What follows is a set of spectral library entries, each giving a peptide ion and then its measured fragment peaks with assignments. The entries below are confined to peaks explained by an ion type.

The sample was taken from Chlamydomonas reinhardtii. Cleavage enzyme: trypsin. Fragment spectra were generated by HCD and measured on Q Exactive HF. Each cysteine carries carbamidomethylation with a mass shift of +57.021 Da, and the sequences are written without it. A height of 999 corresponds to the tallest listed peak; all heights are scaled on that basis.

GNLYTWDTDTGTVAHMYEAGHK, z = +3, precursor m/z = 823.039
110.072 242 imm(H)
136.076 263 imm(Y)
147.113 59 y1
155.045 142 b2-NH3
159.091 185 imm(W)
172.072 999 b2
257.161 207 a3
260.140 123 int TW-CO
265.118 85 int YT
284.171 65 y2
285.156 499 b3
288.134 111 int TW
302.114 56 int WD
341.190 87 y3
412.230 128 y4
701.334 102 y13(2+)
704.336 101 y6
809.371 103 y15(2+)
835.375 119 y7
866.889 92 y16(2+)
959.919 69 y17(2+)
960.426 109 y17(2+) isotope
972.435 156 y8
1010.450 92 y18(2+)
1043.474 173 y9
1142.539 79 y10
1300.606 90 y12
1401.658 56 y13
Match probability: 99%

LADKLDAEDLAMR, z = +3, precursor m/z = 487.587
102.055 338 imm(E)
157.134 713 a2
175.119 999 y1
185.129 489 b2
306.159 389 y2
377.196 994 y3
428.251 272 b4
490.281 732 y4
605.303 589 y5
805.386 285 y7
920.417 603 y8
1033.491 477 y9
Match probability: 99%

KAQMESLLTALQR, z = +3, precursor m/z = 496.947
101.071 149 imm(Q)
175.119 498 y1
303.177 175 y2
416.262 448 y3
487.300 432 y4
588.347 999 y5
657.300 162 b6-H2O
675.311 168 b6
683.416 163 y6-H2O
701.428 273 y6
788.396 319 b7
Match probability: 99%

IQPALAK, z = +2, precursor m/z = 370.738
129.102 237 y1-H2O
130.086 111 y1-NH3
147.113 250 y1
200.139 81 y2-H2O
218.150 406 y2
225.123 290 b2-NH3
242.150 272 b2
250.165 87 y5(2+)
282.181 637 int PAL
331.234 323 y3
353.218 293 int PALA
402.271 189 y4
499.323 999 y5
610.357 121 y6-NH3
Match probability: 99%